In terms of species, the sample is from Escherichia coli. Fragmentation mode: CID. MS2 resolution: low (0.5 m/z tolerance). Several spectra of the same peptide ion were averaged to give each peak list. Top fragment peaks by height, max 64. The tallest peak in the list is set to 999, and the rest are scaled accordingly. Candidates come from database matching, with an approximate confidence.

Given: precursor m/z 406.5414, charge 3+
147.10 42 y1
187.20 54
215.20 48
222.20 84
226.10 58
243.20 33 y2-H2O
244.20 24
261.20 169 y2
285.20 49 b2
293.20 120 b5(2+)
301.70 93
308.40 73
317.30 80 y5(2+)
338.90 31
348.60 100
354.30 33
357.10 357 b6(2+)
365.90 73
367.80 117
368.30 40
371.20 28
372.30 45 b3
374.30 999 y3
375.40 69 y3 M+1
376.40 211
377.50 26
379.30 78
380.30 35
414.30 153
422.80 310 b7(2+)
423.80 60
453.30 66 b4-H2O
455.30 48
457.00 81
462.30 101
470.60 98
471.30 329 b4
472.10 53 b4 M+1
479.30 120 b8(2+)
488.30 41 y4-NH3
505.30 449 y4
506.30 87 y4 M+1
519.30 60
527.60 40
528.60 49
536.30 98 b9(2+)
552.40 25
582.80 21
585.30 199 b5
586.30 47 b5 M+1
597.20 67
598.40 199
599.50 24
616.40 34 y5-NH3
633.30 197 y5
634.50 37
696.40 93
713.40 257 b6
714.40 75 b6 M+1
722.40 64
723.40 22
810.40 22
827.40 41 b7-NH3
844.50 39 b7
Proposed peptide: HFSVNQMINK (99%)
Modified residues: none | Chemical formula: C53H84N16O15S | Theoretical neutral mass: 1216.6023 Da | Share of listed intensity explained: 64% | Bonds covered: 8 of 9 | Residues the ladder does not order: H1-F2